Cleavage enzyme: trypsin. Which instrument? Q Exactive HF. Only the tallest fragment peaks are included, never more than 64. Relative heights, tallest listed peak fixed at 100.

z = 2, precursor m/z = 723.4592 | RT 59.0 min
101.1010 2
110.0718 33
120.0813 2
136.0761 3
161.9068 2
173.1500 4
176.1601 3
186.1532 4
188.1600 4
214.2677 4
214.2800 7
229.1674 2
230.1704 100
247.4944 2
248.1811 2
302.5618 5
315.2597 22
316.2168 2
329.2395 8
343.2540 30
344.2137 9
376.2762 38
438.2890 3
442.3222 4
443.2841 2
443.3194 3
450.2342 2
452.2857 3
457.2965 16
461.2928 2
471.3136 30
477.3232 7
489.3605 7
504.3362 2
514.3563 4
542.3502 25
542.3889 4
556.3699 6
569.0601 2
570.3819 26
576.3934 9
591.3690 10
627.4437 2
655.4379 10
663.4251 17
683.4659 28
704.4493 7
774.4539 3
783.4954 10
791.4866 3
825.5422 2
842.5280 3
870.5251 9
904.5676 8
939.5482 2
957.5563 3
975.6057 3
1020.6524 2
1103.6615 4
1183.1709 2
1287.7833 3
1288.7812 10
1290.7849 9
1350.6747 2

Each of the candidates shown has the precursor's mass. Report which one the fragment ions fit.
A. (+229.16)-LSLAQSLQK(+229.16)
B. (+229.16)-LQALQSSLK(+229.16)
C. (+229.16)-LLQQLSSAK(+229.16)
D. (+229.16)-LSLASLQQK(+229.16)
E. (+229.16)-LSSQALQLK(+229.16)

Choice B ((+229.16)-LQALQSSLK(+229.16)). Matching the b and y ions to the spectrum gives 6 for A, 15 for B, 4 for C, 5 for D and 5 for E.

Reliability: very high
Ions assigned:
* 376.2762 = y1
* 489.3605 = y2
* 576.3934 = y3
* 663.4251 = y4
* 791.4866 = y5
* 904.5676 = y6
* 975.6057 = y7
* 1103.6615 = y8
* 343.2540 = b1
* 471.3136 = b2
* 542.3502 = b3
* 655.4379 = b4
* 783.4954 = b5
* 870.5251 = b6
* 957.5563 = b7
* 774.4539 = y5-NH3
* 939.5482 = b7-H2O
* 315.2597 = a1
* 443.3194 = a2
* 514.3563 = a3
* 627.4437 = a4
* 842.5280 = a6
* 230.1704 = tag ion
Another precursor seems to contribute: (+229.16)-VQLLHTQNTSLINTK(+229.16) [z=3] - b2 457.2965, y2 477.3232, b3 570.3819, y3 591.3690, b4 683.4659, y4 704.4493